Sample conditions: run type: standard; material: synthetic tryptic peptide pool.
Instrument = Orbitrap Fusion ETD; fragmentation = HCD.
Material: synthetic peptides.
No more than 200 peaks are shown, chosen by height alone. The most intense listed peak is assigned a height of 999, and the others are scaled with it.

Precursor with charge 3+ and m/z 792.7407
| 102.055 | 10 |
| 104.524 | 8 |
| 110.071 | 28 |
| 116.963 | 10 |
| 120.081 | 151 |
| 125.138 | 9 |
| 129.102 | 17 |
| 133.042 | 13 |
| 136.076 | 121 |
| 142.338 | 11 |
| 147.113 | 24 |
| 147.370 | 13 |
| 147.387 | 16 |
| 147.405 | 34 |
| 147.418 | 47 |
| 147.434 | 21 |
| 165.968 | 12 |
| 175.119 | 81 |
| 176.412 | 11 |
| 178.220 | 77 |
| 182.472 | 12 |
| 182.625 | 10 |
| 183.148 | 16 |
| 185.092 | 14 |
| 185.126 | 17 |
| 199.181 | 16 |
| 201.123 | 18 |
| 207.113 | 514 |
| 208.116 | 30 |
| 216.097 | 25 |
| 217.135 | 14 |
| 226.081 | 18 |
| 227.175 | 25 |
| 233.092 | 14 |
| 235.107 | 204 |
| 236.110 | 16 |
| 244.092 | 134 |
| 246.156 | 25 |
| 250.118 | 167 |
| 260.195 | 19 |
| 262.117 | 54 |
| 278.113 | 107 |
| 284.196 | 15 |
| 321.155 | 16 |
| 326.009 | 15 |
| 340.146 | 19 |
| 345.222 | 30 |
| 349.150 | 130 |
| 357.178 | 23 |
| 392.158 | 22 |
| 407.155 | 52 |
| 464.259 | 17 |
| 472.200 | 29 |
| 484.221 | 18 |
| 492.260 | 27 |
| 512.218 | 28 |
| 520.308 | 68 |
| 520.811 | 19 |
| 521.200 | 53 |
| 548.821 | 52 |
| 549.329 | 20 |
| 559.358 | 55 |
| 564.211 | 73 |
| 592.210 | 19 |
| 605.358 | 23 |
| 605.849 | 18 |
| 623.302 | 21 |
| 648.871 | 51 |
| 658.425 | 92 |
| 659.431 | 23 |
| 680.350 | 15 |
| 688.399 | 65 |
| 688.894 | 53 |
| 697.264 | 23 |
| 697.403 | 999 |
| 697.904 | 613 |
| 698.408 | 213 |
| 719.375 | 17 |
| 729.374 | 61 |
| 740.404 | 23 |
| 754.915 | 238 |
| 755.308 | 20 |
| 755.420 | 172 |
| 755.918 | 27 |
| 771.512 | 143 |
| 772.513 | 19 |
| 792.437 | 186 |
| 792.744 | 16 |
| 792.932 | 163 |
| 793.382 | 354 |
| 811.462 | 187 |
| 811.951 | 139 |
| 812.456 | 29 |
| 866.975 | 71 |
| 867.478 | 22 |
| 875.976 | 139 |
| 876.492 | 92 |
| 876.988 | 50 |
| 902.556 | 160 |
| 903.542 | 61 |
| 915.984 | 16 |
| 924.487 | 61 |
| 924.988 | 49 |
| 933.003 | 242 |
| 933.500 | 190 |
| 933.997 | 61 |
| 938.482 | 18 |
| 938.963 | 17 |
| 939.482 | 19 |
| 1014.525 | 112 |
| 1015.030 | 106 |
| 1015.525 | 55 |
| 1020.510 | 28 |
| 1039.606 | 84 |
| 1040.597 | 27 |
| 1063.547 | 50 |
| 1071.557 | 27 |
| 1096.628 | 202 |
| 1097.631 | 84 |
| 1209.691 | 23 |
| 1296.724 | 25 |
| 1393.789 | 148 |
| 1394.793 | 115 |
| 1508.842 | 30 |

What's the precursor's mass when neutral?
2375.200 Da, found by subtracting 1.00728 from the m/z and multiplying the difference by 3.

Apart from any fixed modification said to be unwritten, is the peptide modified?
No modification to report.

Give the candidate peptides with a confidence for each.
SFNYNEIDPSLGHMIVTLVAR
Conf.: very high

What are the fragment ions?
y1: 175.119
y2: 246.156
y3: 345.222
y5: 559.358
y6: 658.425
y7: 771.512
y8: 902.556
y9: 1039.606
y9++: 520.308
y10: 1096.628
y10++: 548.821
y11: 1209.691
y11++: 605.358
y12: 1296.724
y12++: 648.871
y13: 1393.789
y13++: 697.403
y14: 1508.842
y14++: 754.915
y15++: 811.462
y16++: 875.976
y17++: 933.003
y18++: 1014.525
y19++: 1071.557
b2: 235.107
b3: 349.150
b4: 512.218
b6: 755.308
y13-H2O++: 688.399
y16-H2O++: 866.975
y17-NH3++: 924.487
a2: 207.113
a3: 321.155
a4: 484.221
precursor+++: 792.744
PS internal: 185.092
SL internal: 201.123
NE-CO internal: 216.097
NE-H2O internal: 226.081
NE internal: 244.092
NY-CO internal: 250.118
FN internal: 262.117
NY internal: 278.113
LVA internal: 284.196
NEI internal: 357.178
NYN internal: 392.158
YNE internal: 407.155
NEID internal: 472.200
PSLGH internal: 492.260
NYNE internal: 521.200
PSLGHM internal: 623.302
immonium E: 102.055
immonium H: 110.071
immonium F: 120.081
immonium Y: 136.076
a2 isotope: 208.116
b2 isotope: 236.110
y9++ isotope: 520.811
y10++ isotope: 549.329
y6 isotope: 659.431
y13-H2O++ isotope: 688.894
y13++ isotope: 697.904
y13++ 2nd isotope: 698.408
y14++ isotope: 755.420
y14++ 2nd isotope: 755.918
y7 isotope: 772.513
y15++ isotope: 811.951
y15++ 2nd isotope: 812.456
y16-H2O++ isotope: 867.478
y16++ isotope: 876.492
y16++ 2nd isotope: 876.988
y17-NH3++ isotope: 924.988
y17++ isotope: 933.500
y17++ 2nd isotope: 933.997
y18++ isotope: 1015.030
y18++ 2nd isotope: 1015.525
y9 isotope: 1040.597
y10 isotope: 1097.631
y13 isotope: 1394.793